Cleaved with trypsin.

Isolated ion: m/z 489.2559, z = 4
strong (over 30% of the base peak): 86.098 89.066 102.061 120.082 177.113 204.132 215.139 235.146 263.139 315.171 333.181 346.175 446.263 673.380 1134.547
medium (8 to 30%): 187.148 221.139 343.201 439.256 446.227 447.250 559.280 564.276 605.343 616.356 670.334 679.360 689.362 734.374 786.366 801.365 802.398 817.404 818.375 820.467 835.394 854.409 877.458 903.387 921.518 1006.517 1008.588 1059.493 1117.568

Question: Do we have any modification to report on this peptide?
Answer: No, there is none to report.

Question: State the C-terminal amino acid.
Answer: Lysine, K.

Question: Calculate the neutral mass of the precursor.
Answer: By the relation M = (m/z − 1.00728) × 4, M is 1952.994 Da.

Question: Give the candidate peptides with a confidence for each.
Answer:
#1 YVTLQETLEGFGGILEGK (prob. 99%)

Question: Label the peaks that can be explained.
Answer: y2 = 204.132, y3 = 333.181, y4 = 446.263, y6 = 616.356, y7 = 673.380, y8 = 820.467, y10 = 1006.517, b2 = 263.139, b6 = 734.374, b10 = 1134.547, y3-18 = 315.171, b3-18 = 346.175, b7-18 = 817.404, a2 = 235.146, internal TL = 215.139, L/I immonium = 86.098, F immonium = 120.082

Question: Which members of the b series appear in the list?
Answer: b2, b6 and b10.